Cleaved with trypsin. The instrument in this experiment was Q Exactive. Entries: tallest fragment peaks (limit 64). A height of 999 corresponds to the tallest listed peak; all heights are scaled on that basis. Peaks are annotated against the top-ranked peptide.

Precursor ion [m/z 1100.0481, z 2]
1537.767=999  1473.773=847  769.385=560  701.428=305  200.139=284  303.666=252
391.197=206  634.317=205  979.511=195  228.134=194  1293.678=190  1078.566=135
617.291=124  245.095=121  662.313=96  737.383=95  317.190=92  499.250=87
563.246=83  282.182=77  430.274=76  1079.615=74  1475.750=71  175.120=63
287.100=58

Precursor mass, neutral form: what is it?
A neutral mass of 2198.082 Da follows from (m/z − 1.00728) × 2.

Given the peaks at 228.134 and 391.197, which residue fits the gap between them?
A difference of 163.063 is observed; it matches tyrosine (Y), residue mass 163.063.

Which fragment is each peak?
175.120 y1 +R, 317.190 y3 +AA, 430.274 y4 +L, 701.428 y7 +SAI, 979.511 y9 +YD, 1293.678 y12 +SQV, 1537.767 y14 +PM[Oxidation], 769.385 y14++, 228.134 b2 +NL, 391.197 b3 +Y, 563.246 b5 +DG, 662.313 b6 +V, 1473.773 y14-CH4SO, 737.383 y14-CH4SO++, 200.139 a2, 634.317 a6, 245.095 int. PM[Oxidation]

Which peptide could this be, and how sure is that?
NLYDGVPM[Oxidation]SQVYDSAILAAR (firm)

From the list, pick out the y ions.
y1, y3, y4, y7, y9, y12 and y14.

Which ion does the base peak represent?
The identity of the m/z 1537.767 peak is y14: the last 14 residues (PMSQVYDSAILAAR), charge 1+.

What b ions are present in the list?
b2, b3, b5 and b6.

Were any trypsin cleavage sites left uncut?
No missed sites.